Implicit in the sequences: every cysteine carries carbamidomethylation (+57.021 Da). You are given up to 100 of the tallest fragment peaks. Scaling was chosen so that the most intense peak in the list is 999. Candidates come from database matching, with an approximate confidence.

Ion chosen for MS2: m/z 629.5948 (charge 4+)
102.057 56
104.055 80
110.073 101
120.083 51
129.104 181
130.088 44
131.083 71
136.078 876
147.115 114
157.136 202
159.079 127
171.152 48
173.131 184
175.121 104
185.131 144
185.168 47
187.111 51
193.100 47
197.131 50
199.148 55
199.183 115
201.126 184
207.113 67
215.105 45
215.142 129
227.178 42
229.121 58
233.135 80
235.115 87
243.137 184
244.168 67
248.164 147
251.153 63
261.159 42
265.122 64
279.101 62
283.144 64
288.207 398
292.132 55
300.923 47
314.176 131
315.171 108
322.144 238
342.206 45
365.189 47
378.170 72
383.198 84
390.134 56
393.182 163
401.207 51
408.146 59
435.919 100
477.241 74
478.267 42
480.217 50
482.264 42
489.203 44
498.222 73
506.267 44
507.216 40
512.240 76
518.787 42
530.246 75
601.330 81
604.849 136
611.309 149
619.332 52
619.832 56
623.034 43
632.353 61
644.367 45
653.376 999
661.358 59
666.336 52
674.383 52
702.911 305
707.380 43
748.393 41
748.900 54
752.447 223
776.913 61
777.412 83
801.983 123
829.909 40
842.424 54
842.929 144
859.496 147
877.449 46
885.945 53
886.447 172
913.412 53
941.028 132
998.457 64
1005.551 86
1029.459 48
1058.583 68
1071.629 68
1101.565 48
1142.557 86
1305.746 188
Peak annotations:
147.12 y1+
248.16 y2+
674.38 y6+
1071.63 y9+
604.85 y10++
1305.75 y11+
653.38 y11++
435.92 y11+++
702.91 y12++
752.45 y13++
801.98 y14++
859.50 y15++
941.03 y16++
1005.55 y17++
159.08 b2+
322.14 b3+
393.18 b4+
506.27 b5+
913.41 b8+
129.10 y1-H2O+
130.09 y1-NH3+
644.37 y11-H2O++
131.08 a2+
365.19 a4+
157.14 int AI-CO
171.15 int VV-CO
173.13 int SL-CO
185.13 int AI
187.11 int DV-CO
197.13 int VP
199.15 int VV
201.13 int SL
215.11 int DV
215.14 int IE-CO
243.14 int IE
279.10 int YD
292.13 int GYA
314.18 int AIE
378.17 int YDV
390.13 int EYD-H2O
408.15 int EYD
477.24 int YAIE
507.22 int EYDV
102.06 imm. E
110.07 imm. H
136.08 imm. Y
Sequence: TGYAIEYDVVVPHQLRPSLETK
ID confidence: near certain, 99%
PTMs: none | Elemental formula: C114H179N29O35 | Calculated mass: 2514.3118 Da | Precursor mass error: +15.2 ppm | Explained intensity: 63% | Cleavages seen: 15 of 21 | Source protein: tRNA uridine 5-carboxymethylaminomethyl modification enzyme MnmG (mnmG, A0AAW8RDJ3) | Observed mass: 2514.350 Da

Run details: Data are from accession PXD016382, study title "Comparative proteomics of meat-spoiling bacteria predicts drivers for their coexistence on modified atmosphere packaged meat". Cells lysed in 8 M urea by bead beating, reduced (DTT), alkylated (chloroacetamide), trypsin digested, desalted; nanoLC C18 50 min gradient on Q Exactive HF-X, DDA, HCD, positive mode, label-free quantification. Protease for the digest: trypsin. Peptides were fragmented with HCD and the spectra were recorded on Q Exactive HF-X.